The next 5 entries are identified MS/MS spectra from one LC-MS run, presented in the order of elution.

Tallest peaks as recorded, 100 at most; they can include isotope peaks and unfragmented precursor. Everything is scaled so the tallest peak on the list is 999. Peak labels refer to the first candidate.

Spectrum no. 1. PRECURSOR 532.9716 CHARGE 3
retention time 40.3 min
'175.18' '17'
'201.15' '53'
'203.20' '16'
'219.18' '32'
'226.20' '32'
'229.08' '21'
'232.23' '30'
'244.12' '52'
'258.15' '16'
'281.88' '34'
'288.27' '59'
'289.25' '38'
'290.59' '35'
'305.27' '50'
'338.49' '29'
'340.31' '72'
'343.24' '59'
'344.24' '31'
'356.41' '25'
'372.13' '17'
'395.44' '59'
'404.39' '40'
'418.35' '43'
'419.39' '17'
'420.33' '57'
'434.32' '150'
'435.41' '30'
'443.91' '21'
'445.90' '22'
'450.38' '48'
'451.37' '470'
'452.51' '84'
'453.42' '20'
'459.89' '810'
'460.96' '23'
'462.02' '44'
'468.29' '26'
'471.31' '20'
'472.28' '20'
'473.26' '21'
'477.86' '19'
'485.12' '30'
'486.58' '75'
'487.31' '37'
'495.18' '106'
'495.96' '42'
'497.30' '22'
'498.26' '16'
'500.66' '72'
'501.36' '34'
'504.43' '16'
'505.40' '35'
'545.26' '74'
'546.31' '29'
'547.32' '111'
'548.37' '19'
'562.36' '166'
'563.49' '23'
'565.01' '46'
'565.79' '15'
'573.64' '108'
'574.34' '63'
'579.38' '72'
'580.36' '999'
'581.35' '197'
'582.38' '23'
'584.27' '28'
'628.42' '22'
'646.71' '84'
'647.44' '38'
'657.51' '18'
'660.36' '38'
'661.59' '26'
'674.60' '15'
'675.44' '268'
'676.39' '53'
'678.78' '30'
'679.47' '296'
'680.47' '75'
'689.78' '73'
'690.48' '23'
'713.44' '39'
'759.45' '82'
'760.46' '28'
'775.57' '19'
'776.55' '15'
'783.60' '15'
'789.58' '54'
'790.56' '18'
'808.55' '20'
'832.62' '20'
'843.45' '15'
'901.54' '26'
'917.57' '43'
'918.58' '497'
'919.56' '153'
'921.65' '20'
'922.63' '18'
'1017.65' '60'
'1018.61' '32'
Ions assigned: 451.37 is y1, 580.36 is y2, 679.47 is y3, 808.55 is y4, 434.32 is b1, 547.32 is b2, 675.44 is b3, 789.58 is b4, 918.58 is b5, 459.89 is b5^2, 1017.65 is b6, 562.36 is y2-18, 647.44 is a3, 573.64 is b7^2 or y7-18^2, 435.41 is b1 13C, 452.51 is y1 13C, 548.37 is b2 13C, 563.49 is y2-18 13C, 581.35 is y2 13C, 676.39 is b3 13C, 680.47 is y3 13C, 790.56 is b4 13C, 919.56 is b5 13C, 1018.61 is b6 13C
Putative IDs:
* (itraq8)-ELQNEVEK(itraq8) (prob. 99%)

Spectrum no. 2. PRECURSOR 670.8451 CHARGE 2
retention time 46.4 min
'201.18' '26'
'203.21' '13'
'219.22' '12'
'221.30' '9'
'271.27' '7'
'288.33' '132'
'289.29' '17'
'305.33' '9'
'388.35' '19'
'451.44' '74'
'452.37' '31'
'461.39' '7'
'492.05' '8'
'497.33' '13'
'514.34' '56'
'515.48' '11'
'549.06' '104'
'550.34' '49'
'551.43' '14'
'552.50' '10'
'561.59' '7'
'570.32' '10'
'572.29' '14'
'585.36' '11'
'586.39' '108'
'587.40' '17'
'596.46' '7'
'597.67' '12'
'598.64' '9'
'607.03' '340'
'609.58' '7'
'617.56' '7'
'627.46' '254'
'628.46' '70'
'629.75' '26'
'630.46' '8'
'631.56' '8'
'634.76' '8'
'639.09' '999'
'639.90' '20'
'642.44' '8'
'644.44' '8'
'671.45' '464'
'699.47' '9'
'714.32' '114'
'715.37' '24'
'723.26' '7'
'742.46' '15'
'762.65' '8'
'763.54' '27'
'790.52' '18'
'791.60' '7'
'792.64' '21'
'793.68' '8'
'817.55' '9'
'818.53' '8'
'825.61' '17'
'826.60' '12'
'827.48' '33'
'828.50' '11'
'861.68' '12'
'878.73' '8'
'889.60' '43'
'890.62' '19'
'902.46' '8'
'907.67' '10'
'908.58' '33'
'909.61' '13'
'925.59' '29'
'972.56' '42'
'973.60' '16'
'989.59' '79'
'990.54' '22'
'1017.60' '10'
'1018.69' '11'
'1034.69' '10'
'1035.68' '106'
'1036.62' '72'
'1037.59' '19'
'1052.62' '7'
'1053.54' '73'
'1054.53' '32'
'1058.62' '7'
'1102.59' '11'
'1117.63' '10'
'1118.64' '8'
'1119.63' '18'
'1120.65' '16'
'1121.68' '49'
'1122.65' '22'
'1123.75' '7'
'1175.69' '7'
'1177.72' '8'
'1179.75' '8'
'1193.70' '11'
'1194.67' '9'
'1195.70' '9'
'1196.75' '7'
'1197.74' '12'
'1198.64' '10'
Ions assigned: 288.33 is y2, 514.34 is y4, 627.46 is y5, 889.60 is y7, 452.37 is b1, 714.32 is b3, 827.48 is b4, 1053.54 is b6, 1035.68 is b6-18, 515.48 is y4 13C, 628.46 is y5 13C, 715.37 is b3 13C, 828.50 is b4 13C, 890.62 is y7 13C, 1036.62 is b6-18 13C, 1054.53 is b6 13C
Putative IDs:
* (itraq8)-M(ox)M(ox)DIPEIR (prob. 99%)

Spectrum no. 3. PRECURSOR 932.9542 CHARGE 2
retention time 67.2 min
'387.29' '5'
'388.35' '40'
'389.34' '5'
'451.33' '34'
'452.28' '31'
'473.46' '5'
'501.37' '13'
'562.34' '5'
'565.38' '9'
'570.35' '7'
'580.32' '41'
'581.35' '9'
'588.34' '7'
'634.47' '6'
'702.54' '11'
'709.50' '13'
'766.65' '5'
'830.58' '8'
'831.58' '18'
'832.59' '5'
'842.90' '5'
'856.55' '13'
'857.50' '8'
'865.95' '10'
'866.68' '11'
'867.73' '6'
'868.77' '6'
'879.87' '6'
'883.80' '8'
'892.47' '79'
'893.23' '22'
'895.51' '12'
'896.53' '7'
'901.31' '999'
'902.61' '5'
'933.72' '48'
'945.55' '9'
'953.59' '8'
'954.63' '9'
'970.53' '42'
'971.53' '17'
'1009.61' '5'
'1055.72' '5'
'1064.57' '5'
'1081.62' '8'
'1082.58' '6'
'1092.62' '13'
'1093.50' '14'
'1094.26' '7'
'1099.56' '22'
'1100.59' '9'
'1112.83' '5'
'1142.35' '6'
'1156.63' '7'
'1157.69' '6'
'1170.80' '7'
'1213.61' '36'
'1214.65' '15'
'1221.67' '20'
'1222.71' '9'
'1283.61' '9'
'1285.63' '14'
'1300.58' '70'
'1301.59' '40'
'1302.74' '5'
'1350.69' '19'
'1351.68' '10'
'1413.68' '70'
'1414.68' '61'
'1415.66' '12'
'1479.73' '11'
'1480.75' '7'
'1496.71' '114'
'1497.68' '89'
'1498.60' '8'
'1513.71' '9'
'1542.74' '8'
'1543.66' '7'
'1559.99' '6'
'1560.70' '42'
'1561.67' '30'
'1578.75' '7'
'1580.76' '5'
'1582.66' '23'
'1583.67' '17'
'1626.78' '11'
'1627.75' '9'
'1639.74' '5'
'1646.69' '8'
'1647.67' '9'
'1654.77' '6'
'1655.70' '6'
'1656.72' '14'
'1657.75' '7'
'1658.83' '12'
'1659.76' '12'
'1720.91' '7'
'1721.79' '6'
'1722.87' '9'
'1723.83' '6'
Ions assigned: 451.33 is y3, 580.32 is y4, 970.53 is y7, 1099.56 is y8, 1213.61 is y9, 1300.58 is y10, 1413.68 is y11, 452.28 is b1, 1414.68 is b9, 1560.70 is b10-17, 581.35 is y4 13C, 971.53 is y7 13C, 1100.59 is y8 13C, 1214.65 is y9 13C, 1301.59 is y10 13C, 1415.66 is b9 13C, 1561.67 is b10-17 13C
Putative IDs:
* (itraq8)-M(ox)LSNENFEEYLR (prob. 99%)

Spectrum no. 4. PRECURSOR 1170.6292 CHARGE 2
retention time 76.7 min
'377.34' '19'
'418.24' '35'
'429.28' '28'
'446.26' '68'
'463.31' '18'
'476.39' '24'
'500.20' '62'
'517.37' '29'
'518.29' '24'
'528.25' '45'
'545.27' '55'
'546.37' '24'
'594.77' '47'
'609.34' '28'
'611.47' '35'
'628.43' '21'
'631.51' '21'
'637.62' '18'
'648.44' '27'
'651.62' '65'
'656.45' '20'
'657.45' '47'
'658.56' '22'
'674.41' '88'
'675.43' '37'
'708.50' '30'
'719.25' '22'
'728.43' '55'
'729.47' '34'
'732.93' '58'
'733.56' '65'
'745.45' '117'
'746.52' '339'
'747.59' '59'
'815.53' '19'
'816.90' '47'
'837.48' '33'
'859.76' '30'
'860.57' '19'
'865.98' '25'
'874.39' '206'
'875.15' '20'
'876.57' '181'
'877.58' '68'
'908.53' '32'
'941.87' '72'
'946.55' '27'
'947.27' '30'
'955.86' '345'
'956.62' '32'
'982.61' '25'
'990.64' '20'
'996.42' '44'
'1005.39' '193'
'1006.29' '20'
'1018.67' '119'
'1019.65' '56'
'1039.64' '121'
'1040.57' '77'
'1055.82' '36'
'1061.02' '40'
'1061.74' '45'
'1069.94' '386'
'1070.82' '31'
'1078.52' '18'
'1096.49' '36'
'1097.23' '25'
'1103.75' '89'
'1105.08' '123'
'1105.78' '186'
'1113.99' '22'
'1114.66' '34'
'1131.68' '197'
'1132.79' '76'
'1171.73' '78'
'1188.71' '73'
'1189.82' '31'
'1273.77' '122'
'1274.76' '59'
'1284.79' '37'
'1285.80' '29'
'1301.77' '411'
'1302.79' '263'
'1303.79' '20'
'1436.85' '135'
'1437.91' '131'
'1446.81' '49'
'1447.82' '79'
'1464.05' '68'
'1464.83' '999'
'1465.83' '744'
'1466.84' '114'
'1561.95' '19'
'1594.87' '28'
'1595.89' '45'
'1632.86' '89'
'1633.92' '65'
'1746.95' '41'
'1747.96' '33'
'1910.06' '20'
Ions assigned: 708.50 is y6, 876.57 is y8, 1039.64 is y9, 1594.87 is y15, 631.51 is b3, 746.52 is b4, 1018.67 is b7, 1131.68 is b8, 1188.71 is b9, 1301.77 is b10, 1464.83 is b11, 1561.95 is b12, 1632.86 is b13, 1746.95 is b14, 1910.06 is b15, 955.86 is b15^2, 1005.39 is b16^2, 1069.94 is b17^2, 1105.08 is b18^2, 728.43 is b4-18, 815.53 is b5-18, 1114.66 is b8-17, 1284.79 is b10-17, 1446.81 is b11-18, 1447.82 is b11-17, 990.64 is a7, 1103.75 is a8, 1273.77 is a10, 1436.85 is a11, 747.59 is b4 13C, 877.58 is y8 13C, 1019.65 is b7 13C, 1040.57 is y9 13C, 1132.79 is b8 13C, 1189.82 is b9 13C, 1285.80 is b10-17 13C, 1302.79 is b10 13C, 1465.83 is b11 13C, 1633.92 is b13 13C, 1747.96 is b14 13C
Putative IDs:
* (itraq8)-GRLDSGQLGLYPANYVEAI (prob. 99%)

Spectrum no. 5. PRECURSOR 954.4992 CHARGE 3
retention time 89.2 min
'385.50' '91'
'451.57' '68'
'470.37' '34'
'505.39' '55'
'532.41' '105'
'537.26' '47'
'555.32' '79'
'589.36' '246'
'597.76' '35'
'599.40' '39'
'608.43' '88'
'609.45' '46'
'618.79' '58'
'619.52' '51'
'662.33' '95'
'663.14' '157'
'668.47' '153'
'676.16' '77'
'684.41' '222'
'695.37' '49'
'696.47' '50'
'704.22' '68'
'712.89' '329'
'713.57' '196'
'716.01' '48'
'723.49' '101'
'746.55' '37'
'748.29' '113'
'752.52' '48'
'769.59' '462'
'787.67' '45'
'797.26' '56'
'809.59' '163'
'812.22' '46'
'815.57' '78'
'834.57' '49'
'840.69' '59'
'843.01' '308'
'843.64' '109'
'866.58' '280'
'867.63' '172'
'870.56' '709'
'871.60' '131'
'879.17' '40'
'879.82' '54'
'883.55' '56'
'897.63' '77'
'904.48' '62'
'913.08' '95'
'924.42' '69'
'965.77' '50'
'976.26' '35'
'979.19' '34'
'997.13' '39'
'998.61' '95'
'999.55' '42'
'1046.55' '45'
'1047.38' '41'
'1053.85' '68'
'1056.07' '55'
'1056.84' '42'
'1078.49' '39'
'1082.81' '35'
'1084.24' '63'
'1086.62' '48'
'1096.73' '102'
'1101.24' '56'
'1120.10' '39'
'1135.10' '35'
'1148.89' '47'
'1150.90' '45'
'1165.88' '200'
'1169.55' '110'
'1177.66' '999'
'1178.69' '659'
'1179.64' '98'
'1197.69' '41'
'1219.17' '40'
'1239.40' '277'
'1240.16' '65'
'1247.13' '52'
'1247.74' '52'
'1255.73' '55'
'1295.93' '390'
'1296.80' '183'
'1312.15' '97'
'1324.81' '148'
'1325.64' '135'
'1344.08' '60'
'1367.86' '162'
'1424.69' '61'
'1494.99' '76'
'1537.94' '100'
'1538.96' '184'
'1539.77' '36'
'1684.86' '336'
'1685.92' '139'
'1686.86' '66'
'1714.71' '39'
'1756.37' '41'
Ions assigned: 385.50 is y3, 532.41 is y4, 752.52 is y6, 809.59 is y7, 866.58 is y8, 965.77 is y9, 1177.66 is y11, 589.36 is y11^2, 1324.81 is y12, 663.14 is y12^2, 1494.99 is y14, 748.29 is y14^2, 883.55 is y17^2, 505.39 is b2, 723.49 is b4, 870.56 is b5, 1096.73 is b7, 1197.69 is b8, 1367.86 is b10, 712.89 is b11^2, 1537.94 is b12, 769.59 is b12^2, 1684.86 is b13, 843.01 is b13^2, 998.61 is b16^2, 1084.24 is b19^2, 1165.88 is b20^2, 1239.40 is b21^2, 1295.93 is b22^2, 867.63 is y8 13C, 871.60 is b5 13C, 1178.69 is y11 13C, 1325.64 is y12 13C, 1685.92 is b13 13C
Putative IDs:
* (itraq8)-SLFAM(ox)PETGIGLFPDVGGGYFLPR (prob. 99%)

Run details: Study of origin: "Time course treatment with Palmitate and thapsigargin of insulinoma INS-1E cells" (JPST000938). This sample is of Rattus rattus origin. Conditions of this sample: material: INS-1E insulinoma cells; strain: INS-1E. Protease: trypsin. Fragmentation: CID; instrument: LTQ Orbitrap Velos. Fragment masses are of low resolution, good to about 0.5 m/z.